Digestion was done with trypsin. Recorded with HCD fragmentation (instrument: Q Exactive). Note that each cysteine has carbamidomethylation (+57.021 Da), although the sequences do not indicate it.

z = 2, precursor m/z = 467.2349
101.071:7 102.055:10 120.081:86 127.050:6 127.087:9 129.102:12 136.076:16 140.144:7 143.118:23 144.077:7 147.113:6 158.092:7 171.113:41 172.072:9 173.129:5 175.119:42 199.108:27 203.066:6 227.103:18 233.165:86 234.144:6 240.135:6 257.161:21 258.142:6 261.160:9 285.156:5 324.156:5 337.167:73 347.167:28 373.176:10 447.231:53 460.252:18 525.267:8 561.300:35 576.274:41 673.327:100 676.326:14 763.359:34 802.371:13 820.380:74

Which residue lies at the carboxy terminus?
R (arginine).

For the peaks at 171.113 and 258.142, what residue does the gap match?
Delta = 87.029; match: serine (S) (residue mass 87.032).

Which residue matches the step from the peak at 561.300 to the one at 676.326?
The match is aspartate (D): gap 115.026, residue mass 115.027.

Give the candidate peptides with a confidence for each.
LGSDTLGDR - 0.99

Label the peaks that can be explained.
{"y1": 175.119, "y3": 347.167, "y4": 460.252, "y5": 561.300, "y6": 676.326, "y7": 763.359, "y8": 820.380, "b2": 171.113, "b3": 258.142, "b4": 373.176, "y1-NH3": 158.092, "y8-H2O": 802.371, "b3-H2O": 240.135, "a2": 143.118}

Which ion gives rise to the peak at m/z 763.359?
The m/z 763.359 peak is y7, meaning the last 7 residues (SDTLGDR), charge 1+.

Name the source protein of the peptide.
Kallikrein-7 (KLK7, P49862), residues 80 to 88.

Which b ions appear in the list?
b2, b3 and b4.